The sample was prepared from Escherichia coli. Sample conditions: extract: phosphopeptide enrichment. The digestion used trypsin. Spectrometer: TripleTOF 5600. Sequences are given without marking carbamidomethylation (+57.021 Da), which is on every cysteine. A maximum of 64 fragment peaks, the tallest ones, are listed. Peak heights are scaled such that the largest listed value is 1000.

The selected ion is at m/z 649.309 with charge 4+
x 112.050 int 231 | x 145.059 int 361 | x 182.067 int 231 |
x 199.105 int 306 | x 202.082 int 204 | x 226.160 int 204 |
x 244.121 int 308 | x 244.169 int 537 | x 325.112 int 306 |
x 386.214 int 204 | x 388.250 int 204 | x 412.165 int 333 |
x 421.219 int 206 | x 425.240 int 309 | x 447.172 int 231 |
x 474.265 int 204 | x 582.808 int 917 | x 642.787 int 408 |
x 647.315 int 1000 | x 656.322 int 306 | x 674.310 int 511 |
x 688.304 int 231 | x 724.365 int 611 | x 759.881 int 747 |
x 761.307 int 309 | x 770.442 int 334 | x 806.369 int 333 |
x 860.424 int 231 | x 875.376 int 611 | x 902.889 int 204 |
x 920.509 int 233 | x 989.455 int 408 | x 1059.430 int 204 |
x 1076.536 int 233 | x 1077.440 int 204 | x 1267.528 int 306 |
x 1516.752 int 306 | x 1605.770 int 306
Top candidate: RDVRPPAGWEEPGASNNSGDNGSPK, 90%
Calculated mass: 2593.1906 Da | Matched intensity: 53% | Backbone bonds with an ion: 10 of 24 | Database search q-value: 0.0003 | From protein: ATP-dependent zinc metalloprotease FtsH (ftsH, P0AAI3) | Location: 596-620 | Species: Escherichia coli | Stretches of unproven order: R1-G8, W9-E10, P12-G13, N17-S18, D20-S23, P24-K25
Assigned peaks: b11(2+) 647.315, b10(2+) 582.808, b14(2+) 759.881, b13(2+) 724.365, y9 875.376, y2 244.169, y7 674.310, y14-17(2+) 642.787, b19(2+) 989.455, b8(2+) 425.240, b15 1605.770, b16(2+) 860.424, int SN 202.082, y11-17 1059.430